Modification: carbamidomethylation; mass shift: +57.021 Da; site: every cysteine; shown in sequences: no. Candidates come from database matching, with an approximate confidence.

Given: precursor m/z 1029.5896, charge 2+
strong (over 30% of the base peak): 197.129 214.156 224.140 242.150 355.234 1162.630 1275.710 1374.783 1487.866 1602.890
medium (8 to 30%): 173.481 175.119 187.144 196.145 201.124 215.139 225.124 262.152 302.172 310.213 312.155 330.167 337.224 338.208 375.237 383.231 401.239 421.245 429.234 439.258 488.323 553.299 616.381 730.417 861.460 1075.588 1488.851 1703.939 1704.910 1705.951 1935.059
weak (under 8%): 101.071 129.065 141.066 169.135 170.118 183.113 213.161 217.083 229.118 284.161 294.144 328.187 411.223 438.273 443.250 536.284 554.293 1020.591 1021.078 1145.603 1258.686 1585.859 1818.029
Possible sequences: {"QLITDLVISK[+86.0368]MNQLLSR": 0.90}
Calculated monoisotopic mass: 2057.1555 Da
Explained intensity: 84%
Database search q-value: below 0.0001
Protein match: Synapsin-2 (Syn2, Q64332)
Position in protein: 405-421
Precursor neutral mass: 2057.165 Da
Residues the ladder does not order: Q1-L2
Annotated peaks:
  101.071 a1
  175.119 y1
  183.113 int IS-H2O
  187.144 int IT-CO
  197.129 int IT-H2O
  201.124 int IS
  213.161 int LV
  214.156 a2
  215.139 int IT
  217.083 int TD
  224.140 b2-H2O
  225.124 b2-NH3
  229.118 int DL
  242.150 b2
  262.152 y2
  284.161 int SK[+86.0368]-H2O
  302.172 int SK[+86.0368]
  312.155 int ITD-H2O
  328.187 int DLV
  330.167 int ITD
  337.224 b3-H2O
  338.208 b3-NH3
  355.234 b3
  375.237 y3
  429.234 int TDLV
  438.273 b4-H2O
  439.258 b4-NH3
  443.250 int LITD
  488.323 y4
  553.299 b5-H2O
  616.381 y5
  730.417 y6
  861.460 y7
  1020.591 precursor-H2O²⁺
  1021.078 precursor-NH3²⁺
  1075.588 y8
  1145.603 y9-NH3
  1162.630 y9
  1258.686 y10-NH3
  1275.710 y10
  1374.783 y11
  1487.866 y12
  1585.859 y13-NH3
  1602.890 y13
  1703.939 y14

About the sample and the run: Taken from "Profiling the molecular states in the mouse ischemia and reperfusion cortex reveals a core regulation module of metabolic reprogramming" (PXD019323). Sample organism: Mus musculus. Brain tissue lysed in 8 M urea, reduced, alkylated, trypsin digested; lactylpeptides enriched with pan anti-lactyllysine antibody beads; nanoLC (EASY-nLC 1000, 15 cm C18) on Q Exactive Plus, DDA top 12. The protease here was trypsin. Instrument: Q Exactive Plus; fragmentation: HCD.